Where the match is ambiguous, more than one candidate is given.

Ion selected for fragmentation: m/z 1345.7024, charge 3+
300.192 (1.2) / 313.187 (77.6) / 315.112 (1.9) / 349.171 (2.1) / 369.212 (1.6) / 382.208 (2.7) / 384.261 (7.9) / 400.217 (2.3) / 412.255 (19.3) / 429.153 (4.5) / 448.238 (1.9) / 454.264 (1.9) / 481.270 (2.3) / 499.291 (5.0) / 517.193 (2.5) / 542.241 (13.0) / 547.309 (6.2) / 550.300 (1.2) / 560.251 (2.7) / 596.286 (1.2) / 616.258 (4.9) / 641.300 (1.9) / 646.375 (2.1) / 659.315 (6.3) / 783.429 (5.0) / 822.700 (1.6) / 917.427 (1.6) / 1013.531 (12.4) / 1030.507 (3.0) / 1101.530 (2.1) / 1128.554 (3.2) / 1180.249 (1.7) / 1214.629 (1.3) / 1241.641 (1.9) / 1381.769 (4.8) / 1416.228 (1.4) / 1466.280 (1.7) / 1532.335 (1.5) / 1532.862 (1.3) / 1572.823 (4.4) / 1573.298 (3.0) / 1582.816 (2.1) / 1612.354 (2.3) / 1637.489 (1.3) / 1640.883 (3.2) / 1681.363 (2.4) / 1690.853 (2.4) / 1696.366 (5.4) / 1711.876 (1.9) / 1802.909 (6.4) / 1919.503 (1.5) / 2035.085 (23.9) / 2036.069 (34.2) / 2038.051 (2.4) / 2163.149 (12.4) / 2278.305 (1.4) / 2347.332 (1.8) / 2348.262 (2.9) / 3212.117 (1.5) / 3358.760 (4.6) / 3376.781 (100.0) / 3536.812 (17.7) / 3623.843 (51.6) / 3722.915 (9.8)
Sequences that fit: {"AQLVSC[Carbamidomethyl]PGC[Carbamidomethyl]MAVTSLLALKPLIENNLIDTEHVVVDSK": 0.90}
Mods: carbamidomethylation on C6 and carbamidomethylation on C9; Bonds covered: 17 of 36; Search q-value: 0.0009; From protein: Putative [LysW]-L-2-aminoadipate/[LysW]-L-glutamate phosphate reductase (argC, A0A060HRX8); Species: Nitrososphaera viennensis; Measured neutral mass: 4034.085 Da
Peak annotations:
int LVS: 300.19
b3: 313.19
int C[Carbamidomethyl]PG: 315.11
y3: 349.17
a4: 384.26
b4: 412.26
y4: 448.24
b5-H2O: 481.27
b5: 499.29
int PGC[Carbamidomethyl]MA: 517.19
y5: 547.31
int PGC[Carbamidomethyl]MAV: 616.26
b6-H2O: 641.30
y6: 646.38
b6: 659.32
y7: 783.43
y9: 1013.53
y10: 1128.55
y11: 1241.64
y14: 1582.82
y15: 1711.88
y18: 2035.09
y19: 2163.15
y21: 2347.33
y31-H2O: 3358.76
y31: 3376.78
y32: 3536.81
y33: 3623.84
y34: 3722.92

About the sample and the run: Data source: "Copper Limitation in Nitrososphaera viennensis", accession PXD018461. In terms of species, the sample is from Nitrososphaera viennensis EN76. Experimental condition: strain: EN76; material: cells; treatment: copper limitation (TETA chelator); time: 13 days; extract: TRIzol protein extract. The proteins had been digested by trypsin. Instrument used: Q Exactive Plus. Fragments with a clear isotope pattern were recalculated as singly charged ions.